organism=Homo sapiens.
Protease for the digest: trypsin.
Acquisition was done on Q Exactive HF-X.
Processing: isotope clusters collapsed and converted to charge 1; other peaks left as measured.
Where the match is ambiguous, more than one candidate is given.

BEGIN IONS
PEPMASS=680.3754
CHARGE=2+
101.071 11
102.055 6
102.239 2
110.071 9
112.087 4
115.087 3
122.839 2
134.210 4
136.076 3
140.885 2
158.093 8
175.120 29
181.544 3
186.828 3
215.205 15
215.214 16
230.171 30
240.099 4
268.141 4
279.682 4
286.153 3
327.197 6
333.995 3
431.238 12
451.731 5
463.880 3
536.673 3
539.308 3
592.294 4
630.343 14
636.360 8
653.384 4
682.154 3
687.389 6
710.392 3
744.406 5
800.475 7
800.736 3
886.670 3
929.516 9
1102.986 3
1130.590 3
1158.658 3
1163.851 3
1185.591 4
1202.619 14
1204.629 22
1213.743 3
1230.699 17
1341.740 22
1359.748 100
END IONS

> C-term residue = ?
R, that is, arginine.

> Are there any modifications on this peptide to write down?
Yes. To report: a TMT 6/10/11-plex tag on K2.

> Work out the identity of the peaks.
175.120: y1 +R
431.238: y3 +QQ
744.406: y6 +ALE
1230.699: y8 +K(+229.16)E
687.389: b4
800.475: b5 +L
929.516: b6 +E
158.093: y1-NH3
286.153: y2-NH3
102.055: a1
1359.748: p
101.071: Imm-Q
112.087: Imm-R-NH3
230.171: tag ion

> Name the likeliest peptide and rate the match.
EK(+229.16)EALEQQR [high, 99%]

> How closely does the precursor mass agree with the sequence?
That is an error of +0.4 ppm, since the calculated m/z is 680.3751.

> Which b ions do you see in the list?
b4, b5 and b6.

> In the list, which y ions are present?
y1, y3, y6 and y8.